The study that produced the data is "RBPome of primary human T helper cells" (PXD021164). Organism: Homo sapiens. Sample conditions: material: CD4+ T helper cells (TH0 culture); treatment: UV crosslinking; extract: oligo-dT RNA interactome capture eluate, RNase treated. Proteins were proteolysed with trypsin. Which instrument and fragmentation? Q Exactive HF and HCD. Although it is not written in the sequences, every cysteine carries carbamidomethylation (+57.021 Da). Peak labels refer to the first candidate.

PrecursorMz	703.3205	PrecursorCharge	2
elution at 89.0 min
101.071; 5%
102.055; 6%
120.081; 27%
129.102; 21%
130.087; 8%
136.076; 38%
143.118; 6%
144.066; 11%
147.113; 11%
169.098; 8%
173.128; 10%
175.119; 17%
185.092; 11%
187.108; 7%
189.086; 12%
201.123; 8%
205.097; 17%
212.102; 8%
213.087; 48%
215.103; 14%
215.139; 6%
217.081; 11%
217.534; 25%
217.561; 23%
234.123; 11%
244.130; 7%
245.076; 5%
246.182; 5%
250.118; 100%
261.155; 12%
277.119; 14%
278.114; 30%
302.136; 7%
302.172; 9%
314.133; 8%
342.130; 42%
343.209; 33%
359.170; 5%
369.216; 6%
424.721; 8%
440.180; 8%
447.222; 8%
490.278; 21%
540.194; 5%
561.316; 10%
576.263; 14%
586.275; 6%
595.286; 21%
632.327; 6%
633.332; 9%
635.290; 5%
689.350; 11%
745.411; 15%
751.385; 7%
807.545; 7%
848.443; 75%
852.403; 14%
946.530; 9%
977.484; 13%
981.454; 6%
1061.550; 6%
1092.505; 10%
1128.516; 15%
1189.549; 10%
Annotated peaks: 175.119 -> y1 | 343.209 -> y3 | 490.278 -> y4 | 561.316 -> y5 | 751.385 -> y6 | 848.443 -> y7 | 424.721 -> y7(2+) | 977.484 -> y8 | 1092.505 -> y9 | 1189.549 -> y10 | 595.286 -> y10(2+) | 217.081 -> b2 | 314.133 -> b3 | 586.275 -> y10-H2O(2+) | 540.194 -> b5-H2O | 189.086 -> a2 | 342.130 -> internal PDE | 359.170 -> internal PW(+3.99)A | 102.055 -> E immonium | 120.081 -> F immonium
Putative peptide: DTPDEPW(+3.99)AFPAR
ID confidence: 0.90
Chemical formula: C63H88N16O21 | Calculated monoisotopic mass: 1404.6310 Da | Intensity explained: 36% | Backbone bonds with an ion: 9 of 11 | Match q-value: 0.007 | From protein: Staphylococcal nuclease domain-containing protein 1 (SND1, Q7KZF4) | Species: Homo sapiens | Neutral mass: 1404.626 Da